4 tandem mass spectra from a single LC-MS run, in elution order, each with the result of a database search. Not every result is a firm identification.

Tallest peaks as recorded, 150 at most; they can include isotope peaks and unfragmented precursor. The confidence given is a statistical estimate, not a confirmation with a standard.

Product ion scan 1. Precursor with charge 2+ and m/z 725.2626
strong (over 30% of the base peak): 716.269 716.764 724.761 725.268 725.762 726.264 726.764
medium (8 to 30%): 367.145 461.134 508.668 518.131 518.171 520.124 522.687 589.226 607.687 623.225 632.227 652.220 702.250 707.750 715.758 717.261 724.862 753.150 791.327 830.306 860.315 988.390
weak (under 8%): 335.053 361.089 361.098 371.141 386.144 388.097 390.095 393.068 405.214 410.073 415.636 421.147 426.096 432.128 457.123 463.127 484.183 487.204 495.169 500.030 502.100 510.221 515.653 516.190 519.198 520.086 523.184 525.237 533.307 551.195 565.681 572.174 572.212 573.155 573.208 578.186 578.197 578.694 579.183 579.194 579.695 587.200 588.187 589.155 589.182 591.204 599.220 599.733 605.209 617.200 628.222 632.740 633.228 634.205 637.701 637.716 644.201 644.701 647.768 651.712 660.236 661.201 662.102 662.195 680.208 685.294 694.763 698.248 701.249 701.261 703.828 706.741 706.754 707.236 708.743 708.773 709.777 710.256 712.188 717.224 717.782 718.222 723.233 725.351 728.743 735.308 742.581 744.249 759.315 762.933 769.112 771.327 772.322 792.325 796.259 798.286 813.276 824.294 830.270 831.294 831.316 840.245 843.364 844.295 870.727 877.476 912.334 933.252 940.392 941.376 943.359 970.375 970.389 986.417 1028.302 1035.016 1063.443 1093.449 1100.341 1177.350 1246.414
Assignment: no confident match

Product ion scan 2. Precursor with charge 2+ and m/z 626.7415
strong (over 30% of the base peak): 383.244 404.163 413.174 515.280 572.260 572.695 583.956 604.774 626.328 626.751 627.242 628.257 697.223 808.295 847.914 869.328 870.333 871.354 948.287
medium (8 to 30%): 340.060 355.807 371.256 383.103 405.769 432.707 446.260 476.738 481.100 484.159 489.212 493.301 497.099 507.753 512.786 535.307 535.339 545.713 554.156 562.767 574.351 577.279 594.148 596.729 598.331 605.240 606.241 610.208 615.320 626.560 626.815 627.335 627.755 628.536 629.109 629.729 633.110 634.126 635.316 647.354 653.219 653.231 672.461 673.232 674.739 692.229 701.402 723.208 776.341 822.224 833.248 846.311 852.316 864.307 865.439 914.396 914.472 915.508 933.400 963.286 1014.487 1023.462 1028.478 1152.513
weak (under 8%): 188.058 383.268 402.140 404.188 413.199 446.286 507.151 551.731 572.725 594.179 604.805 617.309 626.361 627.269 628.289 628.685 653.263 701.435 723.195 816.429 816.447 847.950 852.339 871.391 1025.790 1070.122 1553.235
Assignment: unidentified

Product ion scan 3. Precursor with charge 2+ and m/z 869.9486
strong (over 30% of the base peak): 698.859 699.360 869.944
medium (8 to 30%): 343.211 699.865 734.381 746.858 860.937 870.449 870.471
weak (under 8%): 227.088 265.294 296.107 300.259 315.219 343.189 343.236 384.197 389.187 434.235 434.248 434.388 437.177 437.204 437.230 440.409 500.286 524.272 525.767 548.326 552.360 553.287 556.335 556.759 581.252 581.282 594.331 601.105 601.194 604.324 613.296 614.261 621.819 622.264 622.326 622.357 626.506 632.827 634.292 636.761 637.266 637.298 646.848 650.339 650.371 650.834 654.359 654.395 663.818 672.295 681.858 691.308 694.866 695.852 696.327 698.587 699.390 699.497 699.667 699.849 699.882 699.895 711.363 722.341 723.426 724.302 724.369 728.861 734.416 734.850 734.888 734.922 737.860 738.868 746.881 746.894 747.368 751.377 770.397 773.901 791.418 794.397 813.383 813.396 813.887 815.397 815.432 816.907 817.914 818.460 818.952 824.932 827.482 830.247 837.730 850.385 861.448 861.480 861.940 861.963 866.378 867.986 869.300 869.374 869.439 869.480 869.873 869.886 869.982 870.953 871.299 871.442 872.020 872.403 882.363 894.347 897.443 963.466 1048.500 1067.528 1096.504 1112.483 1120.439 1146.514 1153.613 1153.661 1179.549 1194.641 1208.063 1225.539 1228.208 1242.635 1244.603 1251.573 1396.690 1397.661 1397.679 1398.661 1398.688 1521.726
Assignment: unassigned

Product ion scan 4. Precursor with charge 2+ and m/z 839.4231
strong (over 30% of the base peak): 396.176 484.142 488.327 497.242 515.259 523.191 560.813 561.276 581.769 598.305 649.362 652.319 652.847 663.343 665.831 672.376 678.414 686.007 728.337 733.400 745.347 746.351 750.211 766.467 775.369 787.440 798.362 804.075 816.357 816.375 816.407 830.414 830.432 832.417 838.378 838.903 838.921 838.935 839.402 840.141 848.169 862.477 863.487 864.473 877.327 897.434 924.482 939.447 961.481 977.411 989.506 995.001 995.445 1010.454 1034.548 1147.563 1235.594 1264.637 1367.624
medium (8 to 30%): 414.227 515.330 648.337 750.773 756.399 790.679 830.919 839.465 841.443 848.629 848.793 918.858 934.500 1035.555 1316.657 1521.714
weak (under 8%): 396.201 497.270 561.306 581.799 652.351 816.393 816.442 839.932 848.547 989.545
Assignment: no peptide assigned

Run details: Sampled organism(s): Mus musculus. The study asks which proteins interact with or lie close to the radial spoke 3 protein CFAP91 in mouse testis and sperm. Testis lysates from wild-type mice and from Cfap91 knockout mice rescued with a CFAP91-BioID2-3xFLAG transgene were immunoprecipitated with anti-FLAG. Sperm from the same genotypes were biotin-labelled and streptavidin pull-downs were analysed by LC-MS/MS. The sample: method: nanoLC-MS/MS, timsTOF Pro. Enzymatic digestion was performed using trypsin.